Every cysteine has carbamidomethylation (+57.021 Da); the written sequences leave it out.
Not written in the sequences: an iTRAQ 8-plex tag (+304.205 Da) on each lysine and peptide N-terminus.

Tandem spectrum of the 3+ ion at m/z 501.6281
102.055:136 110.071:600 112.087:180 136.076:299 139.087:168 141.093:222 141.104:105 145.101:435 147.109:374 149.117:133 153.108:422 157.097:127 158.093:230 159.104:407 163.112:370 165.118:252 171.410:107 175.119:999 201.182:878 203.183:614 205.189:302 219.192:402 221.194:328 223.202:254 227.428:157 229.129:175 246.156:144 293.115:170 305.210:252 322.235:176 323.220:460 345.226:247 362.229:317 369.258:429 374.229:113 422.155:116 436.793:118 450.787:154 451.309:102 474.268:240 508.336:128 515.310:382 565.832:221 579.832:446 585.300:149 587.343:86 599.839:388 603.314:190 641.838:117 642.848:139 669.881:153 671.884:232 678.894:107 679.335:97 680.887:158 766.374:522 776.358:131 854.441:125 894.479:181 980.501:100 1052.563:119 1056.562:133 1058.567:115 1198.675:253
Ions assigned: 175.119 [y1], 766.374 [y6], 579.832 [b4^2], 369.258 [b1^2], 515.310 [b3^2], 136.076 [imm Y], 305.210 [intact tag], 345.226 [y3], 474.268 [y4], 158.093 [y1-NH3], 603.314 [y5], 112.087 [imm R-NH3], 229.129 [y2-NH3], 450.787 [b2^2], 585.300 [y5-H2O], 246.156 [y2], 102.055 [imm E], 422.155 [internal YEE]
Sequence: KYEEVAR
ID confidence: almost certain, 99%
Molecular formula: C53[13C]14H111N17[15N]2O19
Mass error: -5.9 ppm
Backbone bonds with an ion: 6 of 6
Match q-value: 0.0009

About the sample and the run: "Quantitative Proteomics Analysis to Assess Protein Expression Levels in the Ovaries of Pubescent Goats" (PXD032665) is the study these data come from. Taxon: Capra hircus. Sample details: strain: Anhui white goat; material: ovary; itraq mix: prepubertal and pubertal ovaries. The sample was digested using trypsin. The measurements were made on Q Exactive HF.